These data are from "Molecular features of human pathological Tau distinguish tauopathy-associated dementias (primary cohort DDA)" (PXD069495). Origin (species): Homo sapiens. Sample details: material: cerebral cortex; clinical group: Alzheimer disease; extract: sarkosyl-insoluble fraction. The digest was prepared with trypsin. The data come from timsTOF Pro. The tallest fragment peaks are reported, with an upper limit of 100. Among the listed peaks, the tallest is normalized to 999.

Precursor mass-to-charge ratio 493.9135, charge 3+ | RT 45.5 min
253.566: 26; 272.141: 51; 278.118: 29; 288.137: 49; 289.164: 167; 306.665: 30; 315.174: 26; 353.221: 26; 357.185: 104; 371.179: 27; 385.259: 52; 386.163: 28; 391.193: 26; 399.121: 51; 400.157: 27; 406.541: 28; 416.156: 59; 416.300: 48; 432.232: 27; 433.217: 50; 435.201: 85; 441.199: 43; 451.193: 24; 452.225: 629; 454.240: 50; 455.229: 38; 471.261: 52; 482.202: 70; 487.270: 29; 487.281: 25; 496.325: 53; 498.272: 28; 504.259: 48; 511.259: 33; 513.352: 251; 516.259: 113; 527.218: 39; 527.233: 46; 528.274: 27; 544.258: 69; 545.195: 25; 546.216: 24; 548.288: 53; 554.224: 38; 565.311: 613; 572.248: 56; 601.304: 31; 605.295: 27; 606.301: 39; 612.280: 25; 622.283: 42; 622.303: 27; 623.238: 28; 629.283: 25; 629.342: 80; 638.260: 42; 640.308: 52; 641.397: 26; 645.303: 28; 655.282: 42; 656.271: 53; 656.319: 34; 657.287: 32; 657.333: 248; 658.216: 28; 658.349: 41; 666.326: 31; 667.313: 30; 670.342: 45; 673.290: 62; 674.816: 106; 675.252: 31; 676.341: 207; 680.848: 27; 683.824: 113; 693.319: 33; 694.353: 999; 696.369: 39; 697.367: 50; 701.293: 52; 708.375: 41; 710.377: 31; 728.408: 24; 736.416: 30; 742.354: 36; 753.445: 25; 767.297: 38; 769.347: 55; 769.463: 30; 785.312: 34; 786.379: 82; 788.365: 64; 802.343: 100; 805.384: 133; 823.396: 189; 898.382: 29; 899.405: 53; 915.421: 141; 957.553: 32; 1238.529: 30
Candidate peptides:
1. IKDNWEELYNR (prob. 99%)
Elemental formula: C66H98N18O21
Calculated mass: 1478.7154 Da
Precursor error: +2.2 ppm
Matched intensity: 54%
Cleavages seen: 7 of 10
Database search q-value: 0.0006
Taxon: Homo sapiens
Cleavage: one end was not made by the enzyme
Stretches of unproven order: K2-N4, N10-R11
Fragment matches: 289.164 = y2 | 416.156 = DNW internal | 435.201 = y3-NH3 | 452.225 = y3 | 471.261 = b4 | 548.288 = y4-NH3 | 565.311 = y4 | 629.342 = a5 | 640.308 = b5-NH3 | 657.333 = b5 | 674.816 = y10-H2O 2+ | 676.341 = y5-H2O | 683.824 = y10 2+ | 694.353 = y5 | 769.347 = b6-NH3 | 786.379 = b6 | 805.384 = y6-H2O | 823.396 = y6 | 915.421 = b7